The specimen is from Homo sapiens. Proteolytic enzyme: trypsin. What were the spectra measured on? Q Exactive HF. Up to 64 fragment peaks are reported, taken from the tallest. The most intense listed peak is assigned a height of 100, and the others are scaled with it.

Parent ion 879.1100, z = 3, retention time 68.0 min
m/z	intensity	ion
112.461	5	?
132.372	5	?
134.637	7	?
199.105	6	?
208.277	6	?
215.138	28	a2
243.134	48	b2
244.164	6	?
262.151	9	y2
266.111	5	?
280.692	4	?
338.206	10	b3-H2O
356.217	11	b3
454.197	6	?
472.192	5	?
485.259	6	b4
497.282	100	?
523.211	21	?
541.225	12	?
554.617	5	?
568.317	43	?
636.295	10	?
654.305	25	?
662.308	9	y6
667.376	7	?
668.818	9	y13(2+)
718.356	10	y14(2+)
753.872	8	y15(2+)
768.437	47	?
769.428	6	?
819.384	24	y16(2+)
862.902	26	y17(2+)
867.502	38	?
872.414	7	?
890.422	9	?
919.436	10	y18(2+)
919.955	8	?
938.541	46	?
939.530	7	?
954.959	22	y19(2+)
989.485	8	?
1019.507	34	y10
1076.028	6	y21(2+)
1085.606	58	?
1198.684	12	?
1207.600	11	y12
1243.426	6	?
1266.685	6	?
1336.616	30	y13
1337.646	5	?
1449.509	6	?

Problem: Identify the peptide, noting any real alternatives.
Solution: ELLELEALSMAVESTGTAKAEAESR 99%

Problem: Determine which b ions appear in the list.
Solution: b2, b3 and b4.

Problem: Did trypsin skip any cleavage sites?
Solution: It contains 1, located after K19.